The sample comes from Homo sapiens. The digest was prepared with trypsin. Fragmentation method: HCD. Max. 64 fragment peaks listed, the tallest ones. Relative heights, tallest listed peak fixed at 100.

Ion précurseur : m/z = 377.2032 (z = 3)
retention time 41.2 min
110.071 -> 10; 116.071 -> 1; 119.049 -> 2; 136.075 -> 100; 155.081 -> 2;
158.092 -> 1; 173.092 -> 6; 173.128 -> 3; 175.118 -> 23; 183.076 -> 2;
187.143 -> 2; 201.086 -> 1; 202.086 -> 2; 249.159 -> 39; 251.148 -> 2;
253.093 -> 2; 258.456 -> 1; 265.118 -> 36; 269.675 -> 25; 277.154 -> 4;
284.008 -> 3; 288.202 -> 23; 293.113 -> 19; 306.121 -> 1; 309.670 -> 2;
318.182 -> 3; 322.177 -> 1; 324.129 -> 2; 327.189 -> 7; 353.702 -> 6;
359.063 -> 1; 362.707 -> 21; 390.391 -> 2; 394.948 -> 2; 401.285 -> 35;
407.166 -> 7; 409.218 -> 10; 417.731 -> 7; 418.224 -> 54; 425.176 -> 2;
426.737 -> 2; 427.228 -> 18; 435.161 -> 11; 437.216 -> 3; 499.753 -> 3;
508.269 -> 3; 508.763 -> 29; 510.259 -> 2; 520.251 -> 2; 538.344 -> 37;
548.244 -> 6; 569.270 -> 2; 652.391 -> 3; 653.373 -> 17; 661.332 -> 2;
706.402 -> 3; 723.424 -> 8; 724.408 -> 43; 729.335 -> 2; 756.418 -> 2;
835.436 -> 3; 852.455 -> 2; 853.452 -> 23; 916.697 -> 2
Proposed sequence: LYEAN(deam)HLIR
Confidence: 0.99
Runners-up: none found
PTMs: deamidation on N5; Molecular formula: C51H80N14O15; Monoisotopic mass: 1128.5928 Da; Matched intensity: 83%; Backbone bonds with an ion: 8 of 8; Residues the ladder does not order: none
Interpreted peaks:
110.071 -> 10 (immonium H); 116.071 -> 1 (?); 119.049 -> 2 (?); 136.075 -> 100 (immonium Y); 155.081 -> 2 (?);
158.092 -> 1 (y1-NH3); 173.092 -> 6 (internal EA-CO); 173.128 -> 3 (?); 175.118 -> 23 (y1); 183.076 -> 2 (internal EA-H2O);
187.143 -> 2 (?); 201.086 -> 1 (internal EA); 202.086 -> 2 (?); 249.159 -> 39 (a2); 251.148 -> 2 (internal HL);
253.093 -> 2 (internal N(deam)H); 258.456 -> 1 (?); 265.118 -> 36 (internal YE-CO); 269.675 -> 25 (y4^2); 277.154 -> 4 (b2);
284.008 -> 3 (?); 288.202 -> 23 (y2); 293.113 -> 19 (internal YE); 306.121 -> 1 (?); 309.670 -> 2 (?);
318.182 -> 3 (?); 322.177 -> 1 (?); 324.129 -> 2 (internal AN(deam)H); 327.189 -> 7 (y5^2); 353.702 -> 6 (?);
359.063 -> 1 (?); 362.707 -> 21 (y6^2); 390.391 -> 2 (?); 394.948 -> 2 (?); 401.285 -> 35 (y3);
407.166 -> 7 (?); 409.218 -> 10 (?); 417.731 -> 7 (?); 418.224 -> 54 (y7-H2O^2); 425.176 -> 2 (?);
426.737 -> 2 (?); 427.228 -> 18 (y7^2); 435.161 -> 11 (?); 437.216 -> 3 (internal AN(deam)HL); 499.753 -> 3 (y8-H2O^2);
508.269 -> 3 (?); 508.763 -> 29 (y8^2); 510.259 -> 2 (?); 520.251 -> 2 (?); 538.344 -> 37 (y4);
548.244 -> 6 (?); 569.270 -> 2 (?); 652.391 -> 3 (?); 653.373 -> 17 (y5); 661.332 -> 2 (?);
706.402 -> 3 (?); 723.424 -> 8 (?); 724.408 -> 43 (y6); 729.335 -> 2 (?); 756.418 -> 2 (?);
835.436 -> 3 (y7-H2O); 852.455 -> 2 (?); 853.452 -> 23 (y7); 916.697 -> 2 (?)